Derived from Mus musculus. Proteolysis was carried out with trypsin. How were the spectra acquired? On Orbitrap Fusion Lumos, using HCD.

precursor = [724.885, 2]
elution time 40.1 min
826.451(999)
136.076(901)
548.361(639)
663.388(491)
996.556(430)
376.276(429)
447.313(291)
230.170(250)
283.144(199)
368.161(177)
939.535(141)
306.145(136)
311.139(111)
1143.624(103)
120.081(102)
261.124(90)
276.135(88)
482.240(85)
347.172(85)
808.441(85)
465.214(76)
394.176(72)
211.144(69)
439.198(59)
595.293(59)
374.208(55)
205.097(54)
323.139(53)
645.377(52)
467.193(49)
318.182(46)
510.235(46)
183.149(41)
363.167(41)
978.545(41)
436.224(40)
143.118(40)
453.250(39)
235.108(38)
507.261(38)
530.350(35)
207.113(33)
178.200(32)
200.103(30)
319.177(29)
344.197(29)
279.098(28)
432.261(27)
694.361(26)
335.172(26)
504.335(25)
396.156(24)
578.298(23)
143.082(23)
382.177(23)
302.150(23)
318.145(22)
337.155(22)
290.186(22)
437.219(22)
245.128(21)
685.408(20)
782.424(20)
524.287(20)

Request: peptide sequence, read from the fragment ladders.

In neutral form, the 2+ precursor at m/z 724.885 has a mass of 1447.755 Da.

y ions, from the C-terminus, starting at water plus a proton (19.018):
y1 376.276: +357.258 = K(+229.16)
y2 447.313: +71.037 = A
y3 548.361: +101.048 = T
y4 663.388: +115.027 = D
y5 826.451: +163.063 = Y
y6 939.535: +113.084 = L/I
y7 996.556: +57.021 = G
y8 1143.624: +147.068 = F
How far from the last y ion to MH+? 305.14 = a gap of unknown composition

b ladder, starting at 1.007 for a proton, read from the N-terminus:
b2 143.082: +142.075 = tentatively A + A
b3 306.145: +163.063 = Y
b5 510.235: +204.090 = a gap (could be F + G, in either order)

Reading, N- to C-terminus: [142.075]YFGLYDTAK(+229.16) (unresolved stretches are given as masses). I and L are not distinguished.

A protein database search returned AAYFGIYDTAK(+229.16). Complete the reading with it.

- AA: calculated 142.074, observed 142.075
Total: 1447.755 Da calculated, 1447.755 Da from the precursor.

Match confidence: 99%
Peak identities: 826.451 -> y5, 136.076 -> imm(Y), 548.361 -> y3, 663.388 -> y4, 996.556 -> y7, 376.276 -> y1, 447.313 -> y2, 230.170 -> whole tag, 283.144 -> internal YF-28, 368.161 -> internal YFG, 939.535 -> y6, 306.145 -> b3, 311.139 -> internal YF, 1143.624 -> y8, 120.081 -> imm(F), 482.240 -> a5, 808.441 -> y5-18, 439.198 -> internal AYFG, 205.097 -> internal FG, 645.377 -> y4-18, 318.182 -> internal FGI, 510.235 -> b5, 978.545 -> y7-18, 235.108 -> internal AY, 530.350 -> y3-18, 207.113 -> internal AY-28, 279.098 -> internal YD, 143.082 -> b2, 382.177 -> internal AYF